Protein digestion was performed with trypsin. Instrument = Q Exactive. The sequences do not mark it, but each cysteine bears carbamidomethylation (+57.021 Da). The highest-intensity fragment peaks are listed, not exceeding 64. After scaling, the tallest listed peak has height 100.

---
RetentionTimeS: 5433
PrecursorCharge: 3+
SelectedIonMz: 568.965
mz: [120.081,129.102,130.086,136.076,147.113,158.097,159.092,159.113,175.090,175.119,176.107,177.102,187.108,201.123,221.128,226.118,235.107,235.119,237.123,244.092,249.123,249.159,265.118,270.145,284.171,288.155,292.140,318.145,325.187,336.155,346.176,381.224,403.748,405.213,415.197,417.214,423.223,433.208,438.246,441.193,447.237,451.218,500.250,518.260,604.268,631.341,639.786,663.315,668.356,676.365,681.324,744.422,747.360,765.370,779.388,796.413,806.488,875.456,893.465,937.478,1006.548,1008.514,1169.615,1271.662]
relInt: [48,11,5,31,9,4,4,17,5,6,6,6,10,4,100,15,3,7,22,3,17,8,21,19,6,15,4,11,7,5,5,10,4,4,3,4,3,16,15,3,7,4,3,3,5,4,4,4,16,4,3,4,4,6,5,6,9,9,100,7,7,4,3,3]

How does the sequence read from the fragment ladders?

With m/z 568.965 and charge 3+, the precursor has a neutral mass of 1703.873 Da.

y series, read from the C-terminus, starting from water plus a proton (19.018):
y1 147.113: +128.095 = K
y2 284.171: +137.058 = H
y3 381.224: +97.053 = P
y4 438.246: +57.022 = G
y6 668.356: +230.110 = maybe E + T, or M + V; order not shown
y7 796.413: +128.057 = Q
y8 893.465: +97.052 = P
y9 1006.548: +113.083 = L/I
y10 1169.615: +163.067 = Y
Gap between the last y ion and the whole peptide (MH+): 535.27 = an unresolved gap

b series, read from the N-terminus, starting from a proton (1.007):
b2 249.123: +248.116 = maybe F + T; order not shown
b3 336.155: +87.032 = S

From b 336.155, y 1169.615 and the neutral mass: 200.12 = maybe L/I + S, or T + V; order not shown

Result: {248.116}S{200.12}YLPQ{230.110}GPHK, incomplete where a mass is shown. Leu and Ile weigh the same, so both are written L.

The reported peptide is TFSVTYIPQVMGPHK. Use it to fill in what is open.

Gap 248.116 -> TF (248.116)
Gap 200.12 -> VT (200.116)
Gap 230.110 -> VM (230.109)
Calculated mass 1703.871 Da; observed 1703.873 Da.

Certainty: near certain
Explained peaks: 120.081 imm. F, 129.102 y(1)-H2O, 130.086 y(1)-NH3, 136.076 imm. Y, 147.113 y(1), 159.113 internal-SV-CO, 187.108 internal-SV, 201.123 internal-VT, 221.128 a(2), 226.118 internal-PQ, 235.107 internal-FS, 235.119 internal-PH, 237.123 internal-TY-CO, 249.123 b(2), 265.118 internal-TY, 270.145 internal-SVT-H2O, 284.171 y(2), 288.155 internal-SVT, 292.140 internal-GPH, 318.145 b(3)-H2O, 325.187 internal-PQV, 336.155 b(3), 381.224 y(3), 417.214 b(4)-H2O, 438.246 y(4), 447.237 y(8)++, 451.218 internal-SVTY, 518.260 b(5)-H2O, 668.356 y(6), 676.365 y(12)-H2O++, 681.324 b(6)-H2O, 779.388 y(7)-NH3, 796.413 y(7), 893.465 y(8), 1006.548 y(9), 1169.615 y(10)